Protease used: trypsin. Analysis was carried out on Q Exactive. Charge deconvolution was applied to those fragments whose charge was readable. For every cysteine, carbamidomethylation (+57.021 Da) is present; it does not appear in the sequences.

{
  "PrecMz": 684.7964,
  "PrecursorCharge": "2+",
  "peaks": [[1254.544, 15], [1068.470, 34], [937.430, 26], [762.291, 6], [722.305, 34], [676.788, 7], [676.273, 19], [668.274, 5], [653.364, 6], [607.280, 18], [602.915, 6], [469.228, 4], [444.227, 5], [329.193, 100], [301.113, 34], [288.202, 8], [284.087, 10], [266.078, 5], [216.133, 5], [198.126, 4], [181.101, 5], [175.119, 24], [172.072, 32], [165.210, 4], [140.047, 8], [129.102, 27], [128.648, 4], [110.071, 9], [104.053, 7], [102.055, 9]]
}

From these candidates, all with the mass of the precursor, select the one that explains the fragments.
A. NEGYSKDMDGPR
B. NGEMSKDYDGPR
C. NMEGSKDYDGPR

Select B (NGEMSKDYDGPR).

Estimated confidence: secure, 99%
Interpreted peaks:
| m/z | ion |
|---|---|
| 102.055 | immonium E |
| 104.053 | immonium M |
| 172.072 | b(2) |
| 175.119 | y(1) |
| 216.133 | int(SK) |
| 284.087 | b(3)-NH3 |
| 301.113 | b(3) |
| 329.193 | y(3) |
| 444.227 | y(4) |
| 469.228 | y(8)^2 |
| 607.280 | y(5) |
| 676.273 | p-NH3^2 |
| 722.305 | y(6) |
| 937.430 | y(8) |
| 1068.470 | y(9) |
| 1254.544 | y(11) |